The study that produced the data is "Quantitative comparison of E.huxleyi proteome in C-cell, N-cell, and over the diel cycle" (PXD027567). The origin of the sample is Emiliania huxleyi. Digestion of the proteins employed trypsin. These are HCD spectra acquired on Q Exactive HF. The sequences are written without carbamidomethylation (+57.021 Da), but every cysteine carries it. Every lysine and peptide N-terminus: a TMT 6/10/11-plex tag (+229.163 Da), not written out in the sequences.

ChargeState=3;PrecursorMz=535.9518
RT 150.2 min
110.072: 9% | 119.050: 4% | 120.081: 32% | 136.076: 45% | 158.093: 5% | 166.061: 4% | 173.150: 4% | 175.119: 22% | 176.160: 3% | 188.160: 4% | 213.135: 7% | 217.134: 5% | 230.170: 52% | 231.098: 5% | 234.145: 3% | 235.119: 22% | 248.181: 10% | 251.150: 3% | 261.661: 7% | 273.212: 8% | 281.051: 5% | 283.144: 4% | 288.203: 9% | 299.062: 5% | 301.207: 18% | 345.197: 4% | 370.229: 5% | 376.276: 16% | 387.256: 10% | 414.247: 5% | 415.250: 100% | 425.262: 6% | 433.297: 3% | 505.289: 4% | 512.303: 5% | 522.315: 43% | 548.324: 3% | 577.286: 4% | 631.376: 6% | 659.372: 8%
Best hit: ANPFYFDPHLR
Chance of being right: 0.99
Precursor error: +2.1 ppm
Explained intensity: 81%
Bonds covered: 8 of 10
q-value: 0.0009
Order taken from the database: Y5-D7
Fragment ions: {"y1": 175.119, "y2": 288.203, "y3": 425.262, "y3^2+": 213.135, "y4": 522.315, "y4^2+": 261.661, "b1": 301.207, "b2": 415.250, "b3": 512.303, "b4": 659.372, "y1-NH3": 158.093, "y4-NH3": 505.289, "a1": 273.212, "a2": 387.256, "a4": 631.376, "int PH": 235.119, "int HL": 251.150, "Imm-H": 110.072, "Imm-F": 120.081, "Imm-Y": 136.076, "tag ion": 230.170}